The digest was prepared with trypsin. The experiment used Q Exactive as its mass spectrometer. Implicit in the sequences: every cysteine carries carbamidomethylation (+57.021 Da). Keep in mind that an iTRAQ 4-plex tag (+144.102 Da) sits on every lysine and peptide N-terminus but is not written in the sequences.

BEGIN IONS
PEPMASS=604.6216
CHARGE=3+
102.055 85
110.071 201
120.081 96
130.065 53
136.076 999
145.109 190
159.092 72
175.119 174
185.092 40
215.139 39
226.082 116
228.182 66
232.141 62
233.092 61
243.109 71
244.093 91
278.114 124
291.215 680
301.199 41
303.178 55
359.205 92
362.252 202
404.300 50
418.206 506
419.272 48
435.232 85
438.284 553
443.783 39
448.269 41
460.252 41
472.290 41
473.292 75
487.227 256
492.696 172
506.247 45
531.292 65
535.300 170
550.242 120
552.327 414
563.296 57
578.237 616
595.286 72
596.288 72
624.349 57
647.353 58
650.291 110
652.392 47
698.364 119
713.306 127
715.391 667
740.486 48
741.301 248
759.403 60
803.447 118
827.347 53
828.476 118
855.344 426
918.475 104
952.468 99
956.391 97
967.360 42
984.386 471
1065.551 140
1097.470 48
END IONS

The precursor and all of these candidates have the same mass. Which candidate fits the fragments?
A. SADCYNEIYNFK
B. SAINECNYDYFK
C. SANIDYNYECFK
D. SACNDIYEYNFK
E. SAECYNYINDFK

Choice A, SADCYNEIYNFK. Totals of matched b and y ions: 13 for A, 4 for B, 4 for C, 7 for D and 4 for E.

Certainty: 99%
Identified fragments: 291.215 [y1]; 438.284 [y2]; 552.327 [y3]; 715.391 [y4]; 828.476 [y5]; 232.141 [b1]; 303.178 [b2]; 418.206 [b3]; 578.237 [b4]; 741.301 [b5]; 855.344 [b6]; 984.386 [b7]; 1097.470 [b8]; 535.300 [y3-NH3]; 698.364 [y4-NH3]; 967.360 [b7-NH3]; 550.242 [a4]; 713.306 [a5]; 827.347 [a6]; 956.391 [a7]; 226.082 [internal NE-H2O]; 244.093 [internal NE]; 278.114 [internal YN]; 102.055 [E immonium]; 120.081 [F immonium]; 136.076 [Y immonium]; 145.109 [intact tag]